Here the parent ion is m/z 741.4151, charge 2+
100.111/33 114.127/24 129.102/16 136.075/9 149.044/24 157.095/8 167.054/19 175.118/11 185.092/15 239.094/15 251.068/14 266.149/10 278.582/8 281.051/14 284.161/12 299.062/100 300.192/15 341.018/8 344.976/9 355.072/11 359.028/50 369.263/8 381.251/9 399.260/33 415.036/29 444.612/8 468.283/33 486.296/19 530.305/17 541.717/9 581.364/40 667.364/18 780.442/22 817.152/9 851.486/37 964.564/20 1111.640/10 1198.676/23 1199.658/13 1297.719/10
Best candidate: SPVSFLALHNQIR
Confidence: very high, 99%
PTMs: none | Formula: C67H108N20O18 | Error: +0.4 ppm | Organism: Homo sapiens | Precursor neutral mass: 1480.816 Da | Termini: one end was not made by the enzyme | Residues whose order the peaks leave open: S1-P2, N10-I12
Peak labels:
| m/z | ion |
|---|---|
| 157.10 | a2 |
| 175.12 | y1 |
| 185.09 | b2 |
| 266.15 | b3-H2O |
| 284.16 | b3 |
| 530.31 | y4 |
| 667.36 | y5 |
| 780.44 | y6 |
| 851.49 | y7 |
| 964.56 | y8 |
| 1111.64 | y9 |
| 1198.68 | y10 |

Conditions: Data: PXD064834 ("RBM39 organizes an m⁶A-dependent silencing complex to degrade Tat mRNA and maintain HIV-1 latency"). The origin of the sample is Homo sapiens. Experimental condition: strain: J-Lat 10.6 (latently HIV-1-infected Jurkat); material: cell lysate; extract: RNA pull-down eluate. Protein digestion was performed with trypsin. These are HCD spectra acquired on Orbitrap Fusion Lumos.